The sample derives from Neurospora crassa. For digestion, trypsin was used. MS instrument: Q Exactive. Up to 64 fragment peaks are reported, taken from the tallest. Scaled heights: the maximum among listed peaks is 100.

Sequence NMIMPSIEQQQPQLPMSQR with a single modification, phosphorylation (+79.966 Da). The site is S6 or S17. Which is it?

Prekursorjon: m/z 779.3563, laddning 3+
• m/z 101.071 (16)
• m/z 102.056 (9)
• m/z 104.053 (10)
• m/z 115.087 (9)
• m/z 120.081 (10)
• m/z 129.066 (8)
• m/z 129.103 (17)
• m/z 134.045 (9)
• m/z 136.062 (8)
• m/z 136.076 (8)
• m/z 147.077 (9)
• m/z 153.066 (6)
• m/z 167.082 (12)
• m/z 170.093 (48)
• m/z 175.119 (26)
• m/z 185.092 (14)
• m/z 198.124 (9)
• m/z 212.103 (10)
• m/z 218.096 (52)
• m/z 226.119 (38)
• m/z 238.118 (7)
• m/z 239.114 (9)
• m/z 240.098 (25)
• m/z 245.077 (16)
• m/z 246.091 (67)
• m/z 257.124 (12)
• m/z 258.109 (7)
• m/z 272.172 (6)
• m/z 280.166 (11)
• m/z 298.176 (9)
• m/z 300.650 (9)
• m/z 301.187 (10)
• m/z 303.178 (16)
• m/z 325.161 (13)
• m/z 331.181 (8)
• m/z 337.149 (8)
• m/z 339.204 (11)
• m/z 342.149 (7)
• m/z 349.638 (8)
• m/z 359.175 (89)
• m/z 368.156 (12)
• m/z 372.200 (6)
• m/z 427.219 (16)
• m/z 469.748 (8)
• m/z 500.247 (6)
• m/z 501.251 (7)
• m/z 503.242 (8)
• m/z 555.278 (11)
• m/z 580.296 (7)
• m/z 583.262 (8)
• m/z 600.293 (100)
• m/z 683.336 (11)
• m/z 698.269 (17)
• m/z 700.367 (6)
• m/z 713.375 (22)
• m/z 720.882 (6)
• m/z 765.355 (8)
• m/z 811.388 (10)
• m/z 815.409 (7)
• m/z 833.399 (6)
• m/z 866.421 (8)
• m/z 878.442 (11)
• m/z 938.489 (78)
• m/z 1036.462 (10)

There is a fit between y5^2+ at 349.638, y5 at 698.269 and y8 at 1036.462 and S17, and none between y5^2+ at 349.638, y5 at 698.269 and y8 at 1036.462 and S6. Modification site S17, peptide NMIMPSIEQQQPQLPMS[Phospho]QR.

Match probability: 0.99
Annotation:
101.071	Q immonium
102.056	E immonium
104.053	M immonium
167.082	internal PS-H2O
175.119	y1
185.092	internal PS
198.124	internal QP-CO
218.096	a2
226.119	internal QP
240.098	internal EQ-H2O
246.091	b2
257.124	internal QQ
258.109	internal EQ
280.166	internal PSI-H2O
298.176	internal PSI
300.650	y5-H3PO4^2+
303.178	y2
331.181	a3
339.204	internal PQL
342.149	b3-NH3
349.638	y5^2+
359.175	b3
372.200	y3-H3PO4
427.219	internal PSIE
469.748	y8-H3PO4^2+
503.242	y4-H3PO4
555.278	internal PSIEQ
600.293	y5-H3PO4
683.336	internal PSIEQQ
698.269	y5
713.375	y6-H3PO4
938.489	y8-H3PO4
1036.462	y8